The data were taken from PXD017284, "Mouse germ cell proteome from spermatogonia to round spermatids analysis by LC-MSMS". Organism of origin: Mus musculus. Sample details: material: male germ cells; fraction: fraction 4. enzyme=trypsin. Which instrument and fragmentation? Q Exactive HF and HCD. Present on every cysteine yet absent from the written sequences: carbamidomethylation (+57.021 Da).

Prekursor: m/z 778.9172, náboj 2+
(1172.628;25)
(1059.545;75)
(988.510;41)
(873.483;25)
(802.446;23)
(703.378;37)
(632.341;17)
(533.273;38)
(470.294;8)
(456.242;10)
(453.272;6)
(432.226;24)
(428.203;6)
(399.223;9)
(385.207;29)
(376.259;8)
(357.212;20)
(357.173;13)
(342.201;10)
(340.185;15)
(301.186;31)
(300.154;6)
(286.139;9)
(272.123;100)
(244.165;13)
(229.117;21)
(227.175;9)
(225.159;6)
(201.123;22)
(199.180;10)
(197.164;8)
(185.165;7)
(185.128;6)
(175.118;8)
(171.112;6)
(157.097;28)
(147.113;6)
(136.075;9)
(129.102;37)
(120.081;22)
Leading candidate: DLGLGLGELSAREAR
Assignment confidence: confident, 99%
Other candidates: nothing close
Formula: C65H113N21O23 | Precursor error: -7.7 ppm | Matched intensity: 18% | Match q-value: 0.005 | Protein's organism: Mus musculus
Fragment assignments: y1 at 175.118; y7 at 802.446; y9 at 988.510; b2 at 229.117; b3 at 286.139; b4 at 399.223; b5 at 456.242; a2 at 201.123